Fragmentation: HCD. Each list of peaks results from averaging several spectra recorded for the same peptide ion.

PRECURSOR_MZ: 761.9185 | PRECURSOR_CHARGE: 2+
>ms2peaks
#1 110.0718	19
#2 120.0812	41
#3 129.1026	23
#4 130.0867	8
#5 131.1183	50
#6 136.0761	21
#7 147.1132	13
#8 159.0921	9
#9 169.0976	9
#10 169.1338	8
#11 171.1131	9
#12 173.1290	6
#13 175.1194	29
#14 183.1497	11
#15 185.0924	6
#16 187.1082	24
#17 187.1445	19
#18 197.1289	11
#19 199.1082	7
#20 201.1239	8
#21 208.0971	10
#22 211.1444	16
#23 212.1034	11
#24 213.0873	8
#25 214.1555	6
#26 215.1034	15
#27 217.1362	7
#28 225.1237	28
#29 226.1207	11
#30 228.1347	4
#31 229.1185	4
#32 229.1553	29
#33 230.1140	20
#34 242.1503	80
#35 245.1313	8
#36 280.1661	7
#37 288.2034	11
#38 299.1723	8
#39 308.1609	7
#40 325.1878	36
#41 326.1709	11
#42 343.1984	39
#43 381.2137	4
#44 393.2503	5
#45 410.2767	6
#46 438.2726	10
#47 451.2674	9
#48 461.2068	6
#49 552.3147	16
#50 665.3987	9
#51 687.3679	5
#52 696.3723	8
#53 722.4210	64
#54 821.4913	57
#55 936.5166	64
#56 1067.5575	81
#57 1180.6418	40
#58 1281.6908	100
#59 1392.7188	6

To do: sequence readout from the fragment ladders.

Precursor m/z 761.9185 at 2+ works out to 1521.822 Da neutral mass.

y series (read from the C-terminus; start 19.018, water plus a proton):
y1 175.1194: +156.1016 = R
y2 288.2034: +113.0840 = L/I
y3 451.2674: +163.0640 = Y
y4 552.3147: +101.0473 = T
y5 665.3987: +113.0840 = L/I
y6 722.4210: +57.0223 = G
y7 821.4913: +99.0703 = V
y8 936.5166: +115.0253 = D
y9 1067.5575: +131.0409 = M
y10 1180.6418: +113.0843 = L/I
y11 1281.6908: +101.0490 = T
MH+ minus the last y ion: 241.14 = maybe L/I + Q; order not shown

Starting from a proton (1.007), the b series reads from the N-terminus:
b2 242.1503: +241.1430 = maybe L/I + Q; order not shown
b3 343.1984: +101.0481 = T

Together the steps give {241.1430}TLMDVGLTYLR, with each open stretch written as its mass. Leu and Ile weigh the same, so both are written L.

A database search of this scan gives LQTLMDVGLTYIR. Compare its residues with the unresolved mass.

241.1430 Da is LQ, whose residues add up to 241.143.
Whole peptide: calculated 1521.823 Da, measured 1521.822.

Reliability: confident, 99%
Ion assignments: 136.0761 immonium Y | 171.1131 int GL | 175.1194 y1 | 187.1082 int DV-CO | 212.1034 int QT-H2O | 214.1555 a2 | 215.1034 int DV | 217.1362 int LM-CO | 225.1237 b2-NH3 | 230.1140 int QT | 242.1503 b2 | 245.1313 int LM | 288.2034 y2 | 325.1878 b3-H2O | 326.1709 b3-NH3 | 343.1984 b3 | 438.2726 b4-H2O | 451.2674 y3 | 461.2068 int TLMD | 552.3147 y4 | 665.3987 y5 | 696.3723 y12-H2O++ | 722.4210 y6 | 821.4913 y7 | 936.5166 y8 | 1067.5575 y9 | 1180.6418 y10 | 1281.6908 y11 | 1392.7188 y12-NH3